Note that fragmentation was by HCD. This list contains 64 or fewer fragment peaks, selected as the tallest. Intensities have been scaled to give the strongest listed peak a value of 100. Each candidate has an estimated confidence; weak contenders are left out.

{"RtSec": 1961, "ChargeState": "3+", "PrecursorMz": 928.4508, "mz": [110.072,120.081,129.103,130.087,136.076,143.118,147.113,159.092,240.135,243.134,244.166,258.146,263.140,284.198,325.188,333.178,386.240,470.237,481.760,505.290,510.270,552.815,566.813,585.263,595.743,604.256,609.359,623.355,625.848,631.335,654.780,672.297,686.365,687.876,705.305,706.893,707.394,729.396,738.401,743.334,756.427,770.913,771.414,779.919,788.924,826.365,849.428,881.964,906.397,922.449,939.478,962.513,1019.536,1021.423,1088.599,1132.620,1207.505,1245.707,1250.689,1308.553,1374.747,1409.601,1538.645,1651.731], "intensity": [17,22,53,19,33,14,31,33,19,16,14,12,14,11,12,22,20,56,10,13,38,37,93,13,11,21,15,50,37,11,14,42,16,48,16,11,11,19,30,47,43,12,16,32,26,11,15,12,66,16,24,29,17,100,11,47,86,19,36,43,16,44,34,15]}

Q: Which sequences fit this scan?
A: {"KEKHYYIGIIETTWDYASDHGEK": "confident"}

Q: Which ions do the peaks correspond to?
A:
ion	m/z
H immonium	110.072
y1-H2O	129.103
y1-NH3	130.087
Y immonium	136.076
y1	147.113
W immonium	159.092
b2-H2O	240.135
internal IE	243.134
b2	258.146
internal IGI	284.198
y3	333.178
b3	386.240
y4	470.237
b7^2	481.760
b4-H2O	505.290
b8^2	510.270
b9^2	566.813
y5	585.263
y10-NH3^2	595.743
y10^2	604.256
b10^2	623.355
y11^2	654.780
y6	672.297
b5	686.365
b11^2	687.876
y12^2	705.305
b12-H2O^2	729.396
b12^2	738.401
y7	743.334
b13-H2O^2	779.919
b13^2	788.924
y14^2	826.365
b6	849.428
b14^2	881.964
y8	906.397
precursor-H2O^3	922.449
b15^2	939.478
b7	962.513
b8	1019.536
y9	1021.423
b9	1132.620
y10	1207.505
b10	1245.707
y11	1308.553
b11	1374.747
y12	1409.601
y13	1538.645
y14	1651.731

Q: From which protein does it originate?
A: Ceruloplasmin (CP, P00450), residues 20 to 42.

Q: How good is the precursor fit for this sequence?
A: Theoretical m/z = 928.4486, thus error = +2.4 ppm.

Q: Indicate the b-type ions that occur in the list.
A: b2, b3, b5, b6, b7, b8, b9, b10, b11, b12, b13, b14 and b15.

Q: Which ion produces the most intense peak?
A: m/z 1021.423 is assigned as y9, that is, the last 9 residues (DYASDHGEK), charge 1+.